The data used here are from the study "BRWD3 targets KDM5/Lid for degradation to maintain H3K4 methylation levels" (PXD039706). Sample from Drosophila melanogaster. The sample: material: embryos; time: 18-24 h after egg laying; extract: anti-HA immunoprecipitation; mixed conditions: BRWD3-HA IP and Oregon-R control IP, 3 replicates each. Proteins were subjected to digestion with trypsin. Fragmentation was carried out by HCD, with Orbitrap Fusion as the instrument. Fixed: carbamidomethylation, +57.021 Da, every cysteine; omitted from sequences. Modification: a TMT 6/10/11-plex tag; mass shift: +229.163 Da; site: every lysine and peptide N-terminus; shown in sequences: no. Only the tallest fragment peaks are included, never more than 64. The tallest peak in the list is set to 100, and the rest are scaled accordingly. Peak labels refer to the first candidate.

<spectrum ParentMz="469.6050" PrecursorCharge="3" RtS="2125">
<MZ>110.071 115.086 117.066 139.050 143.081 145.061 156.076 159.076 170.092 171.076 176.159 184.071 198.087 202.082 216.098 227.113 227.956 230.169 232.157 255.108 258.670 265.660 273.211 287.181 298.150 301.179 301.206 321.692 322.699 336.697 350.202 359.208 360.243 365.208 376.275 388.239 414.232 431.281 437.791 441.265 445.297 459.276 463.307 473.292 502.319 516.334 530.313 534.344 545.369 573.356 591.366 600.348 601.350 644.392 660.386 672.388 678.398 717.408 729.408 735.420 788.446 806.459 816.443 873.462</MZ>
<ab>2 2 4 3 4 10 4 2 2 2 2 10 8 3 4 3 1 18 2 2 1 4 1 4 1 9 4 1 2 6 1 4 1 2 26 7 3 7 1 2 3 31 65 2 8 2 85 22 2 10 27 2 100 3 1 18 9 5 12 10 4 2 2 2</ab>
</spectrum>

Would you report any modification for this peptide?
No, none.

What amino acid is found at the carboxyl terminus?
Lysine (K)

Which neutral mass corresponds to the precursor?
Evaluating 3 × (m/z − 1.00728) gives 1405.793 Da.

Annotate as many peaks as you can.
115.086 → int AA-CO
117.066 → int GS-CO
143.081 → int AA
145.061 → int GS
159.076 → int SA
184.071 → int GSG-H2O
198.087 → int AGS-H2O
202.082 → int GSG
216.098 → int AGS
230.169 → cleaved tag
232.157 → y2++
258.670 → y3-H2O++
273.211 → a1
287.181 → y4-H2O++
301.206 → b1
359.208 → y6-H2O++
360.243 → a2
376.275 → y1
388.239 → b2
431.281 → a3
441.265 → b3-H2O
445.297 → y2-H2O
459.276 → b3
463.307 → y2
502.319 → a4
516.334 → y3-H2O
530.313 → b4
534.344 → y3
573.356 → y4-H2O
591.366 → y4
601.350 → b5
644.392 → a6
660.386 → y5-H2O
672.388 → b6
678.398 → y5
717.408 → y6-H2O
729.408 → b7
735.420 → y6
788.446 → y7-H2O
806.459 → y7
816.443 → b8
873.462 → b9

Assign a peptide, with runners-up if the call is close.
* ASAAAAGSGASK (confidence 0.99)